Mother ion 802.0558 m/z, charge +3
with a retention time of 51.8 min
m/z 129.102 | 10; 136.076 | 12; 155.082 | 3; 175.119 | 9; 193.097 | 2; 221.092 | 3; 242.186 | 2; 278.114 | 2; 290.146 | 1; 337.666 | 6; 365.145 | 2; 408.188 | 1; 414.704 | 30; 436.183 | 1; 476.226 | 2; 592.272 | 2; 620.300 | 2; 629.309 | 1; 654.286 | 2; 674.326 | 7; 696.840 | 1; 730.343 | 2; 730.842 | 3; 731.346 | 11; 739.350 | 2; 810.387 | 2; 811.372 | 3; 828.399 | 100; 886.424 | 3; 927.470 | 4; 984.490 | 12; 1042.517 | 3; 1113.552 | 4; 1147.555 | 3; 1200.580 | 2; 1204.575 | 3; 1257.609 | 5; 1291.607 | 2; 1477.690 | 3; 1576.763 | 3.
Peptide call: LKAENNSEVGASGYGVPGPTWDR
Chance of being right: 0.99
Other contenders: none found
Mods: none; Elemental formula: C104H158N30O36; Bond coverage: 14 of 22; Source protein: ATP-dependent RNA helicase A (DHX9, Q08211); Residues: 119-141; Order not fixed by the main ion series: L1-K2, A3-E8, V9-G10, P19-T20
Annotation: {"Imm-Y": 136.08, "int(PG)": 155.08, "y1": 175.12, "int(GY-CO)": 193.10, "int(GY)": 221.09, "b2": 242.19, "int(GYG)": 278.11, "y2": 290.15, "y5++": 337.67, "int(SGYG)": 365.15, "y7++": 414.70, "y3": 476.23, "b13-H2O++": 620.30, "b13++": 629.31, "int(PGPTWD)": 654.29, "y5": 674.33, "b15-H2O++": 730.34, "b15-NH3++": 730.84, "y6": 731.35, "b15++": 739.35, "y7-H2O": 810.39, "y7-NH3": 811.37, "y7": 828.40, "b8": 886.42, "y8": 927.47, "y9": 984.49, "b10": 1042.52, "b11": 1113.55, "y10": 1147.56, "b12": 1200.58, "y11": 1204.58, "b13": 1257.61, "y12": 1291.61, "b15": 1477.69, "b16": 1576.76}

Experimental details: Sample source (organism): Homo sapiens. Conditions of this sample: material: kidney tissue; method: LC-MS/MS, Q Exactive HF. These are HCD spectra.